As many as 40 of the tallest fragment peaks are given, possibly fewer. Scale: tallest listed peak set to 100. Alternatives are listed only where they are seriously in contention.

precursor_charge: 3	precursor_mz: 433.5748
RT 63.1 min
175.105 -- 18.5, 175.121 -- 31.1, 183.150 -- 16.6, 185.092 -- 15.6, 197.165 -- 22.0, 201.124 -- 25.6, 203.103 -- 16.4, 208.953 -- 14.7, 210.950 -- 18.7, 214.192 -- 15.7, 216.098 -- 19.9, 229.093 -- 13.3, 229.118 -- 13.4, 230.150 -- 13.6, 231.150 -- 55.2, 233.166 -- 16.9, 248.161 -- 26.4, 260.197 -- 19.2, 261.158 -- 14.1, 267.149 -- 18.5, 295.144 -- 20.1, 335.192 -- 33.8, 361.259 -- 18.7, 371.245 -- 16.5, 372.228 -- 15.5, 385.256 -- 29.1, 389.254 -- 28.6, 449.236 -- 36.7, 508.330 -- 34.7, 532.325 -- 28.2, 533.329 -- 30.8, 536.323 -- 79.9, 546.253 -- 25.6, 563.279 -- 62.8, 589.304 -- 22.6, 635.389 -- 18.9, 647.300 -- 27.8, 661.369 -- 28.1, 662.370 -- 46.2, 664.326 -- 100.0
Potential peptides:
#1 KIFFVTNNSTK [99%]
Calculated mass: 1297.7030 Da
Error: -0.4 ppm
Cleavages seen: 7 of 10
Precursor neutral mass: 1297.703 Da
Order not shown by the fragments: K1-F3, T10-K11
Assigned peaks: 201.124 -> internal VT, 214.192 -> a2, 216.098 -> internal TN, 229.093 -> internal NN, 230.150 -> y2-H2O, 233.166 -> internal IF-CO, 248.161 -> y2, 261.158 -> internal IF, 267.149 -> internal FF-CO, 295.144 -> internal FF, 335.192 -> y3, 361.259 -> a3, 371.245 -> b3-H2O, 372.228 -> b3-NH3, 389.254 -> b3, 449.236 -> y4, 508.330 -> a4, 536.323 -> b4, 546.253 -> y5-NH3, 563.279 -> y5, 635.389 -> b5, 647.300 -> y6-NH3, 664.326 -> y6

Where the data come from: The digest was prepared with trypsin. Measured on Q Exactive (HCD).